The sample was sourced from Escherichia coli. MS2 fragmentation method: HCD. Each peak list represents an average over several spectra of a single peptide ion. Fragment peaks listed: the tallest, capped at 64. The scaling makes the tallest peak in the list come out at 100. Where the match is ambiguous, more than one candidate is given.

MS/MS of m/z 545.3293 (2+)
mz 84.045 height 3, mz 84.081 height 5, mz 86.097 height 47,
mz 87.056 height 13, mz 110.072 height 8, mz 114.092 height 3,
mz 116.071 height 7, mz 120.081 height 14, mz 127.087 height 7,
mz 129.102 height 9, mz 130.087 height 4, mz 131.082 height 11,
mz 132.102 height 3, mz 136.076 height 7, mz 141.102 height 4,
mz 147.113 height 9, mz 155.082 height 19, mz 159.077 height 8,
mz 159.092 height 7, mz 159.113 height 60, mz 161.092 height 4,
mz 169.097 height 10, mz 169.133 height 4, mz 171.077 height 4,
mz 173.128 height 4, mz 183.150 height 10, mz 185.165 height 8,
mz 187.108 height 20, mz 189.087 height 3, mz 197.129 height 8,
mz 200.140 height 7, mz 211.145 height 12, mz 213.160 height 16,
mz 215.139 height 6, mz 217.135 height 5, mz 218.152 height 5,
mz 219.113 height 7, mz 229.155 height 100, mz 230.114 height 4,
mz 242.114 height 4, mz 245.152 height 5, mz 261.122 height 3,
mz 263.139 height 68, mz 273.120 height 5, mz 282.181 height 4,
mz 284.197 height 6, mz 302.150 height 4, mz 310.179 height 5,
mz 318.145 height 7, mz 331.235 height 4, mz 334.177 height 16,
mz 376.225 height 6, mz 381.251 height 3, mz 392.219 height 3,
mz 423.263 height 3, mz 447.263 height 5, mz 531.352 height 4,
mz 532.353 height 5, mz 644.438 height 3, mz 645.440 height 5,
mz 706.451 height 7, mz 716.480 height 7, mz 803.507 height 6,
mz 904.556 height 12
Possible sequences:
- SVTSAISLLAK: 0.99
Monoisotopic mass: 1088.6441 Da | Bonds covered: 6 of 10 | Protein: Oxalyl-CoA decarboxylase (oxc, P0AFI0) | Residues: 200-210
Explained peaks: 84.081 -> immonium K-NH3 | 86.097 -> immonium L/I | 129.102 -> y1-H2O+ | 130.087 -> y1-NH3+ | 147.113 -> y1+ | 159.113 -> a2+ | 169.097 -> b2-H2O+ | 187.108 -> b2+ | 200.140 -> y2-H2O+ | 218.152 -> y2+ | 331.235 -> y3+ | 531.352 -> y5+ | 644.438 -> y6+